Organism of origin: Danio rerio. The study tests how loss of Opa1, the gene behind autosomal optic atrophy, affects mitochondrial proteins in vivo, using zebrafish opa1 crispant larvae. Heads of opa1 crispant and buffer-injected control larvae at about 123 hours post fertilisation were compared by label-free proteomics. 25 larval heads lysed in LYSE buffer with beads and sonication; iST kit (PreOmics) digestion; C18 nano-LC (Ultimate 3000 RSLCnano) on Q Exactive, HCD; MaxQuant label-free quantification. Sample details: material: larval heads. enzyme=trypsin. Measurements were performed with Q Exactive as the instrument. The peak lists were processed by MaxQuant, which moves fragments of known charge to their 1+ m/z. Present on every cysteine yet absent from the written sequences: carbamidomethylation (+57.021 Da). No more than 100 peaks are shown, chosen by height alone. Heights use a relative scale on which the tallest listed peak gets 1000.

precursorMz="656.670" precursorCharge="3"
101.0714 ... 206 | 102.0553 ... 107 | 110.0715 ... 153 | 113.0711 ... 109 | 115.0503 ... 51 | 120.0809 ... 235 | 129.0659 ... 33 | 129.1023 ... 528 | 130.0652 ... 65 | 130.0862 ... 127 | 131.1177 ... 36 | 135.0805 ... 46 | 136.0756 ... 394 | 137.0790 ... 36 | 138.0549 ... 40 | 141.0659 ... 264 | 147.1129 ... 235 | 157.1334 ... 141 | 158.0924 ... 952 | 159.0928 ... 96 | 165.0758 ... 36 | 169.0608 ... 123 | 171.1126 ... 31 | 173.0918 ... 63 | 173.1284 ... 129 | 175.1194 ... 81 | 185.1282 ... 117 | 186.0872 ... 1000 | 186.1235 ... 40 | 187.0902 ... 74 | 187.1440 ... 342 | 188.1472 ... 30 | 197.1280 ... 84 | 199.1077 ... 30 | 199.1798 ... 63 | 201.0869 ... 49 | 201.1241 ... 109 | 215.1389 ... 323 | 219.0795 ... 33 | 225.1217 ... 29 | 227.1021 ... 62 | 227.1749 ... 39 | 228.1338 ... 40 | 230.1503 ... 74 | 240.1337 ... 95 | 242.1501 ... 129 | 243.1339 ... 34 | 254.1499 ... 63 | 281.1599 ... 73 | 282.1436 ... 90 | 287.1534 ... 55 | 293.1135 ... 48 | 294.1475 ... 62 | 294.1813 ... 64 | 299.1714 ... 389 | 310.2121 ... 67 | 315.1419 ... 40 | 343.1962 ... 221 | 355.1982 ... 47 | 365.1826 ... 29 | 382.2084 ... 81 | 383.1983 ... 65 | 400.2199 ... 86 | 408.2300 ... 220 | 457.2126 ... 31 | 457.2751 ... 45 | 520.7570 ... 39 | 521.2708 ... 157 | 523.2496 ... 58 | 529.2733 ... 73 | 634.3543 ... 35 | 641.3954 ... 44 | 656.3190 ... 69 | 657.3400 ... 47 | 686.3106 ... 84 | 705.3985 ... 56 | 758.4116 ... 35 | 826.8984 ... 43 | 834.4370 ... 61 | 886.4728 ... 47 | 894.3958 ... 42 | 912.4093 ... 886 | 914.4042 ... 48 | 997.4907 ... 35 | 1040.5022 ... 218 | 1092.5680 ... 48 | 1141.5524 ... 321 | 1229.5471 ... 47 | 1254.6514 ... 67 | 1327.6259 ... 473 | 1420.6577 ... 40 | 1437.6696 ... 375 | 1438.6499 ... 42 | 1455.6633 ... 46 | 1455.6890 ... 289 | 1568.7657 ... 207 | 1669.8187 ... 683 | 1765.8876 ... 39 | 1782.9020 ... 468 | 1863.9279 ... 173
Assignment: NAITIQWTKPEYDGGFK
Confidence in the match: 0.99
Modifications: none | Calculated monoisotopic mass: 1966.9789 Da | Matched intensity: 77% | Cleavages seen: 12 of 16 | From protein: Titin isoform X1 (ttn.1, A0AC58GHJ4) | Residues: 15694-15710 | Organism: Danio rerio | Precursor neutral mass: 1966.988 Da | Order not fixed by the main ion series: N1-A2, P10-E11, D13-G15
Matched peaks:
mz,ion
101.0714,imm(Q)
102.0553,imm(E)
115.0503,internal-GG
120.0809,imm(F)
129.1023,y1-H2O+
130.0862,y1-NH3+
136.0756,imm(Y)
137.0790,imm(Y) iso1
147.1129,y1+
157.1334,internal-AI-CO
158.0924,a2+
159.0928,imm(W)
169.0608,b2-NH3+
185.1282,internal-AI
186.0872,b2+
187.0902,b2+ iso1
187.1440,internal-IT-CO
188.1472,internal-IT-CO iso1
197.1280,internal-IT-H2O
199.1077,internal-PE-CO
215.1389,internal-IT
227.1021,internal-PE
230.1503,internal-TK
242.1501,internal-IQ
281.1599,b3-H2O+
282.1436,b3-NH3+
293.1135,internal-EY
294.1813,y2+
299.1714,b3+
343.1962,internal-TIQ
355.1982,internal-KPE
382.2084,b4-H2O+
400.2199,b4+
520.7570,y9++
523.2496,y5+
529.2733,internal-TIQW
686.3106,y6+
826.8984,y14-NH3++
894.3958,y8-H2O+
912.4093,y8+
1040.5022,y9+
1141.5524,y10+
1327.6259,y11+
1437.6696,y12-H2O+
1438.6499,y12-NH3+
1455.6890,y12+
1568.7657,y13+
1669.8187,y14+
1765.8876,y15-NH3+
1782.9020,y15+